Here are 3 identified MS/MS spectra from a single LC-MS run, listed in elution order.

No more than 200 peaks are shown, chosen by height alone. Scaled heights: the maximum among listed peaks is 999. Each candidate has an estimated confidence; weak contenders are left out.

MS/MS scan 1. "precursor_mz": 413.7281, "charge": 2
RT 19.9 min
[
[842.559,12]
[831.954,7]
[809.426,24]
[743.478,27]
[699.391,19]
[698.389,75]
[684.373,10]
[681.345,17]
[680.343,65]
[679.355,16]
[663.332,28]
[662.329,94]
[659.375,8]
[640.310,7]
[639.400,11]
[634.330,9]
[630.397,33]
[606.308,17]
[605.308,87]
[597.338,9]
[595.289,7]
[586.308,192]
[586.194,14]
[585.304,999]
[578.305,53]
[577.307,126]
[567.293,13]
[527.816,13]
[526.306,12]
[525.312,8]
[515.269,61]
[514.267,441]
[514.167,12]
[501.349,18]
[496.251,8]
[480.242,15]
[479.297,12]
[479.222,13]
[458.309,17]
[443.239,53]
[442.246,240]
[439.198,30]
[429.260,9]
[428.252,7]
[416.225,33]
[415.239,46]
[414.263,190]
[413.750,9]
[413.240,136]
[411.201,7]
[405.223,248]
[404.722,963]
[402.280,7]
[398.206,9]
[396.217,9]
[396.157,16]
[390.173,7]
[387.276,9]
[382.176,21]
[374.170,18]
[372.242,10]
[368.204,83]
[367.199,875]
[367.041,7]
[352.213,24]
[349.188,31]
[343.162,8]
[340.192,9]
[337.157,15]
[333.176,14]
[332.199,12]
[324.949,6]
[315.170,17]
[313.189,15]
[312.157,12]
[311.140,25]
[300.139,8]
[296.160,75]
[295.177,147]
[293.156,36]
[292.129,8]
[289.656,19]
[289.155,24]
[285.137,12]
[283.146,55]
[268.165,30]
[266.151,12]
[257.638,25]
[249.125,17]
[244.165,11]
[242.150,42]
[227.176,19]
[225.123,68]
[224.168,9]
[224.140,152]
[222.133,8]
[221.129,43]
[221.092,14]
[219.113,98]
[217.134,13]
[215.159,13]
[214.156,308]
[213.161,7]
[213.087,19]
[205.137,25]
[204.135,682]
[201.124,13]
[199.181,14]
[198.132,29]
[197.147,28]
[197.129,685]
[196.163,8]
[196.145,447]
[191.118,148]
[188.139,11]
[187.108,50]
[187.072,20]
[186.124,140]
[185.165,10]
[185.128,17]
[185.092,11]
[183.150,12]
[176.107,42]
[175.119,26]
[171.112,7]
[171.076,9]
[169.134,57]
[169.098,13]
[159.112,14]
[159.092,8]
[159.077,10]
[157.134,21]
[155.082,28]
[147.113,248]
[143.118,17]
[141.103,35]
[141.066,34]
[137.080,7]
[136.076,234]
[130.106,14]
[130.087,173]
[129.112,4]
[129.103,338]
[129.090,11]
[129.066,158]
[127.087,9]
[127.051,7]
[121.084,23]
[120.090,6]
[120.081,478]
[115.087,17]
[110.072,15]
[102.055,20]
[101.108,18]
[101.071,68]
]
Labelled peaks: 147.113 [y1]; 204.135 [y2]; 367.199 [y3]; 514.267 [y4]; 257.638 [y4^2]; 585.304 [y5]; 293.156 [y5^2]; 698.389 [y6]; 242.150 [b2]; 313.189 [b3]; 680.343 [b6]; 129.103 [y1-H2O]; 130.087 [y1-NH3]; 186.124 [y2-H2O]; 187.108 [y2-NH3]; 349.188 [y3-H2O]; 249.125 [y4-NH3^2]; 224.140 [b2-H2O]; 225.123 [b2-NH3]; 295.177 [b3-H2O]; 296.160 [b3-NH3]; 442.246 [b4-H2O]; 605.308 [b5-H2O]; 662.329 [b6-H2O]; 101.071 [a1]; 214.156 [a2]; 404.722 [p-H2O^2]; 157.134 [int(IA-CO)]; 185.128 [int(IA)]; 191.118 [int(AF-CO)]; 219.113 [int(AF)]; 221.092 [int(YG)]; 283.146 [int(FY-CO)]; 311.140 [int(FY)]; 332.199 [int(IAF)]; 382.176 [int(AFY)]; 439.198 [int(AFYG)]; 101.108 [imm K]; 120.081 [imm F]; 136.076 [imm Y]; 121.084 [imm F M+1]; 130.106 [y1-H2O M+1]; 137.080 [imm Y M+1]; 205.137 [y2 M+1]; 215.159 [a2 M+1]; 368.204 [y3 M+1]; 405.223 [p-H2O^2 M+1]; 515.269 [y4 M+1]; 586.308 [y5 M+1]; 606.308 [b5-H2O M+1]; 663.332 [b6-H2O M+1]; 681.345 [b6 M+1]; 699.391 [y6 M+1]
Assignment: QIAFYGK, firm, 99%
Share of listed intensity explained: 72%

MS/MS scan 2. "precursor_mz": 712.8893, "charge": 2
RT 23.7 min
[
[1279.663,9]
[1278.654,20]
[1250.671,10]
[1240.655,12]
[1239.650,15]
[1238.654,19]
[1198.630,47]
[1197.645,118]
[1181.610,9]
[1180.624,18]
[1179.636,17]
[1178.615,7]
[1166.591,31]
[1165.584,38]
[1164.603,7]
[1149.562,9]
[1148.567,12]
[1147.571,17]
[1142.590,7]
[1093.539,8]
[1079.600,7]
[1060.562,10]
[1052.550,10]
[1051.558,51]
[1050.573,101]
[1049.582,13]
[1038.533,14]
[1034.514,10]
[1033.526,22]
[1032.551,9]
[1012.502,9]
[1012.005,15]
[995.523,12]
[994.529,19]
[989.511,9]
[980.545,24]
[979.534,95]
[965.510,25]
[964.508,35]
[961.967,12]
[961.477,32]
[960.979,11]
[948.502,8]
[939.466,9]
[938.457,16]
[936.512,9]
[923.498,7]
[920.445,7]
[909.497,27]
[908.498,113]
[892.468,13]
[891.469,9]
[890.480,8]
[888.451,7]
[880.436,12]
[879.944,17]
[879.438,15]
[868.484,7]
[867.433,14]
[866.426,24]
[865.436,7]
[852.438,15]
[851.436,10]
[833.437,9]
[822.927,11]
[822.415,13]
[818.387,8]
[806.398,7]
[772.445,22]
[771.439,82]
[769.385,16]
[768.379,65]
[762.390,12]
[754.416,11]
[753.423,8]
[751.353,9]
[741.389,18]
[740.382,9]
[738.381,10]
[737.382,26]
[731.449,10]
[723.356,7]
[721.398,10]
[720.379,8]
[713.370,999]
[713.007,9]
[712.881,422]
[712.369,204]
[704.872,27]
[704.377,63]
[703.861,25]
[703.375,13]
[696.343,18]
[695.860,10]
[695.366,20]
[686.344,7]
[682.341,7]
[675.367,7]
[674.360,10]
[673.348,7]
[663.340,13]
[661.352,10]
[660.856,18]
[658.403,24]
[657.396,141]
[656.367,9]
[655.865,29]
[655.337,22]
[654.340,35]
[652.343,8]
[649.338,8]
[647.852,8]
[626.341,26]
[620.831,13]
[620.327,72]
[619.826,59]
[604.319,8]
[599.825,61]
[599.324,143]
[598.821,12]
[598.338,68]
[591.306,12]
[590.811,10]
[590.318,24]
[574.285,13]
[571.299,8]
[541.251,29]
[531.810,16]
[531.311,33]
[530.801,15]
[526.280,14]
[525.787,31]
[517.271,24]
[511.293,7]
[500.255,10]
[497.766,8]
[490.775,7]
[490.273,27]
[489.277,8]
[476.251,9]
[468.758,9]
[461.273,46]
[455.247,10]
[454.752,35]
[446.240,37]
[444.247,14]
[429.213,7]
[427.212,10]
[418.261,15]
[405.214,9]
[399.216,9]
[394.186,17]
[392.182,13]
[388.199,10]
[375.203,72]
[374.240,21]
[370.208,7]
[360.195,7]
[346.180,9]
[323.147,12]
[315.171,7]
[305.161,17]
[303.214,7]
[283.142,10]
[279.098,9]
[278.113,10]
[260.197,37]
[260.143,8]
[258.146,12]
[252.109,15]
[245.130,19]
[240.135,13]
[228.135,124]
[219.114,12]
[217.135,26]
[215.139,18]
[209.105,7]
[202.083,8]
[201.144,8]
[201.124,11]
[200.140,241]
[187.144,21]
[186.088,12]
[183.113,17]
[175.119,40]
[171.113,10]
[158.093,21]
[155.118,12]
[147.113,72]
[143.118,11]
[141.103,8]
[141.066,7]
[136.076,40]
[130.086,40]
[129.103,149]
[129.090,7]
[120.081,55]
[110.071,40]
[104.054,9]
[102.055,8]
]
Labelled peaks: 147.113 [y1]; 260.197 [y2]; 374.240 [y3]; 461.273 [y4]; 657.396 [y6]; 771.439 [y7]; 908.498 [y8]; 454.752 [y8^2]; 979.534 [y9]; 490.273 [y9^2]; 1050.573 [y10]; 525.787 [y10^2]; 1197.645 [y11]; 599.324 [y11^2]; 655.865 [y12^2]; 228.135 [b2]; 375.203 [b3]; 446.240 [b4]; 517.271 [b5]; 654.340 [b6]; 768.379 [b7]; 865.436 [b8]; 964.508 [b9]; 1165.584 [b11]; 1278.654 [b12]; 129.103 [y1-H2O]; 130.086 [y1-NH3]; 444.247 [y4-NH3]; 753.423 [y7-H2O]; 754.416 [y7-NH3]; 890.480 [y8-H2O]; 891.469 [y8-NH3]; 1032.551 [y10-H2O]; 1179.636 [y11-H2O]; 1180.624 [y11-NH3]; 590.318 [y11-H2O^2]; 590.811 [y11-NH3^2]; 429.213 [b4-NH3]; 500.255 [b5-NH3]; 751.353 [b7-NH3]; 1033.526 [b10-H2O]; 1034.514 [b10-NH3]; 1147.571 [b11-H2O]; 574.285 [b11-H2O^2]; 200.140 [a2]; 626.341 [a6]; 740.382 [a7]; 936.512 [a9]; 1250.671 [a12]; 704.377 [p-NH3^2]; 202.083 [int(SN)]; 209.105 [int(AH)]; 219.114 [int(FA)]; 252.109 [int(HN)]; 323.147 [int(AHN)]; 394.186 [int(AAHN)]; 427.212 [int(FAAH)]; 511.293 [int(PVSNL)]; 110.071 [imm H]; 120.081 [imm F]; 201.144 [a2 M+1]; 490.775 [y9^2 M+1]; 599.825 [y11^2 M+1]; 656.367 [y12^2 M+1]; 658.403 [y6 M+1]; 769.385 [b7 M+1]; 772.445 [y7 M+1]; 909.497 [y8 M+1]; 965.510 [b9 M+1]; 980.545 [y9 M+1]; 1148.567 [b11-H2O M+1]; 1149.562 [b11-H2O M+2]; 1166.591 [b11 M+1]; 1279.663 [b12 M+1]
Assignment: NIFAAHNPVSNLK, firm, 99%
Share of listed intensity explained: 45%; Organism: Methanococcus maripaludis

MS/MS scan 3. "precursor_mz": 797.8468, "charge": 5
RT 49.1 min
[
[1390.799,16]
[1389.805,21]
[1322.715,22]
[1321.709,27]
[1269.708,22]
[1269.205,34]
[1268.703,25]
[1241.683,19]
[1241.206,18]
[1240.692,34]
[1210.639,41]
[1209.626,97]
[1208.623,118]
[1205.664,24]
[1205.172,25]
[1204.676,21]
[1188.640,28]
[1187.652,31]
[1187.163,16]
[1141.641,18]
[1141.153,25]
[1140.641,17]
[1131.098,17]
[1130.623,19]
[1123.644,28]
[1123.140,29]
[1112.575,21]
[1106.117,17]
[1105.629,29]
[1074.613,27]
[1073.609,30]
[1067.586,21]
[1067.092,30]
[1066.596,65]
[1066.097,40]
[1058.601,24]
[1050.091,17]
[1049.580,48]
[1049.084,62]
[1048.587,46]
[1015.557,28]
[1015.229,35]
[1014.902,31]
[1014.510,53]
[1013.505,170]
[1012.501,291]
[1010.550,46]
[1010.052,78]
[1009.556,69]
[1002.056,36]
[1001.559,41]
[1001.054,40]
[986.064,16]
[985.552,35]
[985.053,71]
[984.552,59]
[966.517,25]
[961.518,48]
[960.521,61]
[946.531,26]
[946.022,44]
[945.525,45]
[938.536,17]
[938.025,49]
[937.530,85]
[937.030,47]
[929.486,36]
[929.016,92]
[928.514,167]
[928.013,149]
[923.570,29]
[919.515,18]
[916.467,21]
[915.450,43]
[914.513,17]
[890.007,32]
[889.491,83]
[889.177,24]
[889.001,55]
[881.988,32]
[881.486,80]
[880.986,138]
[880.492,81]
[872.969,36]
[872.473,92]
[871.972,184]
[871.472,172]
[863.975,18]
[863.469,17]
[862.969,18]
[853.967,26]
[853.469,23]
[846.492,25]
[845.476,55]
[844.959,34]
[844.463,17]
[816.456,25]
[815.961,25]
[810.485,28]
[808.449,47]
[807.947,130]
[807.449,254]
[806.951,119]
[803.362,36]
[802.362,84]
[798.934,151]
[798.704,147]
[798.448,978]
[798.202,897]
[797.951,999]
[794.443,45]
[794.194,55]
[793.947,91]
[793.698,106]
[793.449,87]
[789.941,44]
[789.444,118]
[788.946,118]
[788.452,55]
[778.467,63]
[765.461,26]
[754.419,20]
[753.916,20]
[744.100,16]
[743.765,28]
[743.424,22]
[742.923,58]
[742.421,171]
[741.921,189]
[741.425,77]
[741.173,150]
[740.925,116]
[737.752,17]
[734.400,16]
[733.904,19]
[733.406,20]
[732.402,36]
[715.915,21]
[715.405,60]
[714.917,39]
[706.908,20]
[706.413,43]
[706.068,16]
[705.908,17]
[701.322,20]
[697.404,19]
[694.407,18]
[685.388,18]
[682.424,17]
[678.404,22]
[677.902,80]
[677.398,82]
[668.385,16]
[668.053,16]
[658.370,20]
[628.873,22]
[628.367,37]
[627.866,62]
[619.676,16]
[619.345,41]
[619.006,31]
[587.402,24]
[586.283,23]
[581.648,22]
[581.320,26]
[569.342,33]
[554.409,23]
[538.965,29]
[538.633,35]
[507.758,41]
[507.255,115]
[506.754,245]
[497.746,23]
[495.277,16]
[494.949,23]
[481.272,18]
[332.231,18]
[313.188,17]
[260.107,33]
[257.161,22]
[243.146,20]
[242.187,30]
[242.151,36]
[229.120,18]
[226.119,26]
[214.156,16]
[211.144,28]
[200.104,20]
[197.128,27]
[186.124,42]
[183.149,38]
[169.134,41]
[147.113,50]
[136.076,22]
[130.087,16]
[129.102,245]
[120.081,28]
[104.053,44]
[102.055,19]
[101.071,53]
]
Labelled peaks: 147.113 [y1]; 586.283 [y4]; 701.322 [y5]; 802.362 [y6]; 915.450 [y7]; 1012.501 [y8]; 506.754 [y8^2]; 1208.623 [y10]; 1321.709 [y11]; 753.916 [y13^2]; 853.469 [y15^2]; 945.525 [y17^2]; 1009.556 [y18^2]; 1066.097 [y19^2]; 242.187 [b2]; 554.409 [b5]; 627.866 [b11^2]; 677.398 [b12^2]; 741.921 [b13^2]; 494.949 [b13^3]; 807.449 [b14^2]; 538.633 [b14^3]; 871.472 [b15^2]; 581.320 [b15^3]; 928.013 [b16^2]; 619.006 [b16^3]; 984.552 [b17^2]; 1048.587 [b18^2]; 1140.641 [b20^2]; 1204.676 [b21^2]; 1268.703 [b23^2]; 129.102 [y1-H2O]; 130.087 [y1-NH3]; 497.746 [y8-H2O^2]; 844.463 [y15-H2O^2]; 844.959 [y15-NH3^2]; 169.134 [b3-H2O^2]; 183.149 [int(LP-CO)]; 186.124 [int(GK)]; 197.128 [int(PV)]; 200.104 [int(AQ)]; 211.144 [int(LP)]; 214.156 [int(QL-CO)]; 226.119 [int(PQ)]; 229.120 [int(VE)]; 242.151 [int(QL)]; 257.161 [int(AGK)]; 260.107 [int(MQ)]; 313.188 [int(QLA)]; 101.071 [imm Q]; 102.055 [imm E]; 104.053 [imm M]; 120.081 [imm F]; 136.076 [imm Y]; 507.255 [y8^2 M+1]; 507.758 [y8^2 M+2]; 538.965 [b14^3 M+1]; 619.345 [b16^3 M+1]; 619.676 [b16^3 M+2]; 628.367 [b11^2 M+1]; 628.873 [b11^2 M+2]; 677.902 [b12^2 M+1]; 678.404 [b12^2 M+2]; 742.421 [b13^2 M+1]; 742.923 [b13^2 M+2]; 743.424 [b13^2 M+3]; 754.419 [y13^2 M+1]; 803.362 [y6 M+1]; 807.947 [b14^2 M+1]; 808.449 [b14^2 M+2]; 853.967 [y15^2 M+1]; 871.972 [b15^2 M+1]; 872.473 [b15^2 M+2]; 872.969 [b15^2 M+3]; 928.514 [b16^2 M+1]; 929.016 [b16^2 M+2]; 946.022 [y17^2 M+1]; 946.531 [y17^2 M+2]; 985.053 [b17^2 M+1]; 985.552 [b17^2 M+2]; 1010.052 [y18^2 M+1]; 1010.550 [y18^2 M+2]; 1013.505 [y8 M+1]; 1014.510 [y8 M+2]; 1049.084 [b18^2 M+1]; 1049.580 [b18^2 M+2]; 1066.596 [y19^2 M+1]; 1067.092 [y19^2 M+2]; 1067.586 [y19^2 M+3]; 1205.172 [b21^2 M+1]; 1205.664 [b21^2 M+2]; 1209.626 [y10 M+1]; 1210.639 [y10 M+2]; 1269.205 [b23^2 M+1]; 1269.708 [b23^2 M+2]; 1322.715 [y11 M+1]
Assignment: IKLAKPQFAEQVEMQLIQLAQAGKLPVPLTDEYFK, firm, 99%
Share of listed intensity explained: 45%; Organism: Methanococcus maripaludis

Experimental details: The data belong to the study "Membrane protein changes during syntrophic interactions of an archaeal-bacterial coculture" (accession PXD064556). Species in the dataset: Nitratidesulfovibrio vulgaris str. Hildenborough and Methanococcus maripaludis S2. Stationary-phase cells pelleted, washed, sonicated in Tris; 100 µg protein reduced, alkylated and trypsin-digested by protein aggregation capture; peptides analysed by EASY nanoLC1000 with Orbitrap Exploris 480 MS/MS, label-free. Experimental condition: treatment: monoculture; material: whole cells; medium: CCMA medium, anaerobic, 37 °C; time: stationary phase. Proteolytic enzyme: trypsin. Peptides were fragmented with HCD and the spectra were recorded on Orbitrap Exploris 480.